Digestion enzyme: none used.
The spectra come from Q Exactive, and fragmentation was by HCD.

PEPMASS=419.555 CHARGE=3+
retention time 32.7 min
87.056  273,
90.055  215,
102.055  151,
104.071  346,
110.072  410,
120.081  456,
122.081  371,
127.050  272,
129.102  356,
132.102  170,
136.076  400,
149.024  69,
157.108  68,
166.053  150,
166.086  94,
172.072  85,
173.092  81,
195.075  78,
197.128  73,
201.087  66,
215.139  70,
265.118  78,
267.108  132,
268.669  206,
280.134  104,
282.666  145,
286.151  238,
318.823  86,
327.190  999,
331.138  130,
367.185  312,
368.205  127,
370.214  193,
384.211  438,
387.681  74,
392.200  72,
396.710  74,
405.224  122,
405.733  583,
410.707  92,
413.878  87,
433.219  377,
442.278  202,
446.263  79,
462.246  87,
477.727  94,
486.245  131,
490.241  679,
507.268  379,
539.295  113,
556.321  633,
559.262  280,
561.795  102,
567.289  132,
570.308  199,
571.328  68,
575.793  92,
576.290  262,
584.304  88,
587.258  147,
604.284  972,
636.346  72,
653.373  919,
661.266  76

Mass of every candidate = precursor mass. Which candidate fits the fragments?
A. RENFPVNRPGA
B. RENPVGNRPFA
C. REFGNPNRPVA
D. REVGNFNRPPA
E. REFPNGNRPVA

(C)

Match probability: 99%
Fragment annotation: 87.056 = immonium N | 90.055 = y1 | 102.055 = immonium E | 120.081 = immonium F | 172.072 = int. GN | 197.128 = int. PV | 286.151 = b2 | 327.190 = y6 2+ | 368.205 = int. PNR | 384.211 = y7 2+ | 405.224 = a3 | 413.878 = p-NH3 3+ | 433.219 = b3 | 442.278 = y4 | 462.246 = a4 | 477.727 = b8-NH3 2+ | 486.245 = b8 2+ | 490.241 = b4 | 539.295 = y5-NH3 | 556.321 = y5 | 575.793 = b10-NH3 2+ | 576.290 = a5 | 584.304 = b10 2+ | 587.258 = b5-NH3 | 604.284 = b5 | 636.346 = y6-NH3 | 653.373 = y6